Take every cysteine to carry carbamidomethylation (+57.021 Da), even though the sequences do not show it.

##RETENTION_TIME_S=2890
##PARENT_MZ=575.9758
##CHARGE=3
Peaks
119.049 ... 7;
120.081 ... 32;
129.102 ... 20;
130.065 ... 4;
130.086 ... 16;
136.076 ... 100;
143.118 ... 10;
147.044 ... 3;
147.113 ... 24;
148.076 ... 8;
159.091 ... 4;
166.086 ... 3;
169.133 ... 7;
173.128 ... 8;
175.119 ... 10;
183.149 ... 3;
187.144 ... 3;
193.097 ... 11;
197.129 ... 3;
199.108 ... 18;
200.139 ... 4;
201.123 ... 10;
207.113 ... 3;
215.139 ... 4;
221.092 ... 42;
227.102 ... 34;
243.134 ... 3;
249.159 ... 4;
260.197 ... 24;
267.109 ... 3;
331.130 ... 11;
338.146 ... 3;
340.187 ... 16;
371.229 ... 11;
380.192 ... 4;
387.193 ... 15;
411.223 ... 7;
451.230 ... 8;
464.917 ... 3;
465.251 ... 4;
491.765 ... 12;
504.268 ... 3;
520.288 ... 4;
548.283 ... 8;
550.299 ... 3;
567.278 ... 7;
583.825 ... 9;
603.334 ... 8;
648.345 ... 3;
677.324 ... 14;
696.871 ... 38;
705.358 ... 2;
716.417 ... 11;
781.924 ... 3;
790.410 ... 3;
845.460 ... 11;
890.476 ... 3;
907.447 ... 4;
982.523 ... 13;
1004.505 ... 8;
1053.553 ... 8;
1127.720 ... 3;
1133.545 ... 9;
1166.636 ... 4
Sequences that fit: {"YGLPELAHEIVDELK": 0.99}
Mass error: +4.1 ppm; Bond coverage: 13 of 14
Annotation: y1-H2O = 129.10 | y1-NH3 = 130.09 | imm. Y = 136.08 | y1 = 147.11 | a2 = 193.10 | internal PE-CO = 199.11 | internal EL-CO = 215.14 | b2 = 221.09 | internal PE = 227.10 | internal EL = 243.13 | y2 = 260.20 | internal HE = 267.11 | internal AHE = 338.15 | internal LPE = 340.19 | y3-H2O = 371.23 | internal HEI = 380.19 | internal PELA = 411.22 | internal ELAH = 451.23 | y12+++ = 464.92 | y12+++ M+1 = 465.25 | y8++ = 491.77 | y4 = 504.27 | internal PELAH = 548.28 | y10++ = 583.83 | y5 = 603.33 | y11++ = 648.35 | internal PELAHE = 677.32 | y12++ = 696.87 | y6 = 716.42 | y14++ = 781.92 | b14++ = 790.41 | y7 = 845.46 | y8 = 982.52 | y9 = 1053.55 | y10 = 1166.64

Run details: Proteins were proteolysed with trypsin. Fragmentation: HCD; instrument: Q Exactive.